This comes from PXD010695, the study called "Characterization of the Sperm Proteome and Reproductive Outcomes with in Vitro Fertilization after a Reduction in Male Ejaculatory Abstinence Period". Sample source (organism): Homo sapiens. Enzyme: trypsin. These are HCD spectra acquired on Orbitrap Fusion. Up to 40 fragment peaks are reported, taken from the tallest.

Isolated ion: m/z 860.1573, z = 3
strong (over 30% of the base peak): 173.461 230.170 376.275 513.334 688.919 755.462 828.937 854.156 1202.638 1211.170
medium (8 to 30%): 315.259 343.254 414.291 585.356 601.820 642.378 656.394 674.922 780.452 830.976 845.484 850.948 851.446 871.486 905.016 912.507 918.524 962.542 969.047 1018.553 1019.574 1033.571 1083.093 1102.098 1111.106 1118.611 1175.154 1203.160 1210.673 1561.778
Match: [TMT6plex]-LAGNAVYTK[TMT6plex]PSFTQEHK[TMT6plex] (confidence 99%)
PTMs: a TMT 6/10/11-plex tag on the N-terminus, a TMT 6/10/11-plex tag on K9 and a TMT 6/10/11-plex tag on K17; Calculated mass: 2577.4524 Da; Bond coverage: 14 of 16; Neutral mass: 2577.450 Da
Marked peaks:
1202.638  y8
230.170  tag ion
688.919  b9++
376.275  y1
755.462  b6
513.334  y2
854.156  precursor-H2O+++
343.254  b1
912.507  y11++
656.394  b5
1118.611  y16++
1033.571  b15++
1019.574  b8
871.486  y5
414.291  b2
1083.093  y15++
830.976  y10++
585.356  b4
918.524  b7
780.452  y9++
315.259  a1
642.378  y3
969.047  b14++
845.484  b12-H2O++
1102.098  b16++
905.016  b13++
1018.553  y6
601.820  y8++